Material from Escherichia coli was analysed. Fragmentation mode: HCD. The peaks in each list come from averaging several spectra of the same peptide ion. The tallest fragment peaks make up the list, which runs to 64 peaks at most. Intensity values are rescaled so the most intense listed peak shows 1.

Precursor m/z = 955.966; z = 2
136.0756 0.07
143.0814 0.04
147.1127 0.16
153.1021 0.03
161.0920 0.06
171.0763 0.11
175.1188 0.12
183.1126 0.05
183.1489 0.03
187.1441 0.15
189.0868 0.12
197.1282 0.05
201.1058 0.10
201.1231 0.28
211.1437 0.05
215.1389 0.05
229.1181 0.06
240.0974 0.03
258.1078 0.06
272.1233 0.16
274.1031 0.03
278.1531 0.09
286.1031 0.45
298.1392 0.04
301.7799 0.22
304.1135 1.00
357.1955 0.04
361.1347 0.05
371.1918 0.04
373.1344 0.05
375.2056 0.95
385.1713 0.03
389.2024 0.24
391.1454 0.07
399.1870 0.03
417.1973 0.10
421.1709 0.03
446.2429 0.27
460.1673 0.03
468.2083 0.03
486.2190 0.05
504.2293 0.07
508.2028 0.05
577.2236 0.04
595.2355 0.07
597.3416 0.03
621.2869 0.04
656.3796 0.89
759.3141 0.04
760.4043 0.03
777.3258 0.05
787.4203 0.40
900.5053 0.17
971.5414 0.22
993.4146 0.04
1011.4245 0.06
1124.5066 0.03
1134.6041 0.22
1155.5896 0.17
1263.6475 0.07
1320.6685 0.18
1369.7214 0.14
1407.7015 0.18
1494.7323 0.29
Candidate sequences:
* TSDISSGEYAIMPLAPMK (confidence 99%)
Molecular formula: C83H135N19O28S2
From protein: Uncharacterized protein YcjY (ycjY, P76049)
Protein's organism: Escherichia coli
Residues the ladder does not order: T1-S2, P13-L14
Annotated peaks: 304.11 is b3 | 375.21 is y3 | 656.38 is y6 | 286.10 is b3-H2O | 787.42 is y7 | 1494.73 is y14 | 201.12 is internal-IS | 446.24 is y4 | 389.20 is a4 | 971.54 is y9 | 1134.60 is y10 | 1407.70 is y13 | 1320.67 is y12 | 900.51 is y8 | 147.11 is y1 | 189.09 is b2 | 171.08 is b2-H2O | 417.20 is b4 | 278.15 is y2 | 1263.65 is y11 | 136.08 is imm. Y | 504.23 is b5 | 229.12 is internal-DI | 161.09 is a2 | 1011.42 is b10 | 486.22 is b5-H2O | 183.11 is internal-IS-H2O | 777.33 is b8 | 361.13 is internal-SSGE | 211.14 is internal-PL | 357.20 is y3-H2O | 759.31 is b8-H2O | 993.41 is b10-H2O | 421.17 is internal-GEYA | 399.19 is b4-H2O | 1124.51 is b11 | 183.15 is internal-PL-CO | 274.10 is internal-SGE